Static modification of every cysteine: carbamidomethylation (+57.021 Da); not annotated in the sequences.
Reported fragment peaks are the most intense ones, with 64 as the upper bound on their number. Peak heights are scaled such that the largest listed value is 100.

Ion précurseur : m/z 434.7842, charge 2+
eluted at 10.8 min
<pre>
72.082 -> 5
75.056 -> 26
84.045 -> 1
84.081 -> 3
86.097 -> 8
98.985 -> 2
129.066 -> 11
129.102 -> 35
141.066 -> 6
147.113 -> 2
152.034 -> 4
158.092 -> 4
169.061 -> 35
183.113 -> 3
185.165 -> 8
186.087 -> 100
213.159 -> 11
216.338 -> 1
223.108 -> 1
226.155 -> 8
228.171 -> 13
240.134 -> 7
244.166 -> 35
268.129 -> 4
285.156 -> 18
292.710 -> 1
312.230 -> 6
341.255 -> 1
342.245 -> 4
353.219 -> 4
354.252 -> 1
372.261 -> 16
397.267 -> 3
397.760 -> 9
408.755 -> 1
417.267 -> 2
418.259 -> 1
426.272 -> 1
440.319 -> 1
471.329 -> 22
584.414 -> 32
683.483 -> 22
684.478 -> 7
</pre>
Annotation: [(147.113, "y1"), (244.166, "y2"), (372.261, "y3"), (471.329, "y4"), (584.414, "y5"), (292.710, "y5++"), (683.483, "y6"), (342.245, "y6++"), (186.087, "b2"), (285.156, "b3"), (129.102, "y1-H2O"), (226.155, "y2-H2O"), (354.252, "y3-H2O"), (397.760, "y7-NH3++"), (169.061, "b2-NH3"), (268.129, "b3-NH3"), (353.219, "b7-NH3++"), (158.092, "a2"), (426.272, "parent-NH3++"), (185.165, "int VI-CO"), (213.159, "int VI"), (228.171, "int VK"), (312.230, "int VIV"), (341.255, "int IVK"), (72.082, "V immonium"), (84.045, "Q-NH3 immonium"), (84.081, "K-NH3 immonium"), (86.097, "L/I immonium")]
Potential peptides:
1. GQVIVKPK [firm]
Calculated mass: 867.5542 Da; Precursor mass error: -0.4 ppm; Intensity explained: 84%; Backbone bonds with an ion: 6 of 7; Protein's organism: Frankia alni; Observed mass: 867.554 Da

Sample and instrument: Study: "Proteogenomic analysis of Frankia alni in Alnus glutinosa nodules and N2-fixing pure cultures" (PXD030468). organism=Frankia alni. The proteins were cleaved with trypsin. The mass spectrometer was Q Exactive HF.